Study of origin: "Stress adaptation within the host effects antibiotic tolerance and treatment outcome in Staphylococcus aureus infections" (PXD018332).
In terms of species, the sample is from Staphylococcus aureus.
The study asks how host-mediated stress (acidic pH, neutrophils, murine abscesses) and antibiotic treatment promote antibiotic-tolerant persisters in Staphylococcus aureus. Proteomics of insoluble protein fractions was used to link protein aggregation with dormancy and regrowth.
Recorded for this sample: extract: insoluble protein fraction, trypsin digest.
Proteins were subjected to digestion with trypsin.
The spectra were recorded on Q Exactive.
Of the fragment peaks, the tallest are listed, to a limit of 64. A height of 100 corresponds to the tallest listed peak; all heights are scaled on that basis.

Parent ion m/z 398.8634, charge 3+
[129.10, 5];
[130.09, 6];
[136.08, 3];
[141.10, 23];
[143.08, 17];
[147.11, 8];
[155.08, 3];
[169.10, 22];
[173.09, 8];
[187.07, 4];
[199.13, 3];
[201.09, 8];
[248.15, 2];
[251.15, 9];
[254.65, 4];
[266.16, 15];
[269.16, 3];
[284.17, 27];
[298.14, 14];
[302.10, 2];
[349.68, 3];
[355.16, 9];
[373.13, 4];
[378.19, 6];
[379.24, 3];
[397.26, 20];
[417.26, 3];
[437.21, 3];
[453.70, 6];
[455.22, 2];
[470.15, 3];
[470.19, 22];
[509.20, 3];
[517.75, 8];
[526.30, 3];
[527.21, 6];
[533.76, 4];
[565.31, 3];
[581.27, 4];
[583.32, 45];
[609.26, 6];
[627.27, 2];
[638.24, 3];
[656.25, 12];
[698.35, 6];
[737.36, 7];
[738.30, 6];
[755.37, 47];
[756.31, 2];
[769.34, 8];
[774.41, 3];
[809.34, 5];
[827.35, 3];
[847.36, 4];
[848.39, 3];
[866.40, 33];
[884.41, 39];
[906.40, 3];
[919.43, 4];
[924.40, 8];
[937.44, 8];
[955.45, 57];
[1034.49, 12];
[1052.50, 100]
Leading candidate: AAPAEGDGEIHK
Estimated confidence: confident
Competing matches: nothing close
Bond coverage: 10 of 11
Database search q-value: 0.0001
Organism: Staphylococcus aureus
What each peak is: 147.11 -> y1; 284.17 -> y2; 397.26 -> y3; 199.13 -> y3++; 526.30 -> y4; 583.32 -> y5; 698.35 -> y6; 349.68 -> y6++; 755.37 -> y7; 378.19 -> y7++; 884.41 -> y8; 955.45 -> y9; 1052.50 -> y10; 143.08 -> b2; 129.10 -> y1-H2O; 130.09 -> y1-NH3; 266.16 -> y2-H2O; 379.24 -> y3-H2O; 254.65 -> y4-H2O++; 565.31 -> y5-H2O; 737.36 -> y7-H2O; 866.40 -> y8-H2O; 937.44 -> y9-H2O; 1034.49 -> y10-H2O; 517.75 -> y10-H2O++; 141.10 -> AP-CO internal; 169.10 -> AP internal; 173.09 -> AE-CO internal; 187.07 -> EG internal; 201.09 -> AE internal; 251.15 -> IH internal; 298.14 -> PAE internal; 302.10 -> EGD internal; 355.16 -> PAEG internal; 373.13 -> AEGD internal; 437.21 -> GEIH internal; 470.19 -> PAEGD internal; 527.21 -> PAEGDG internal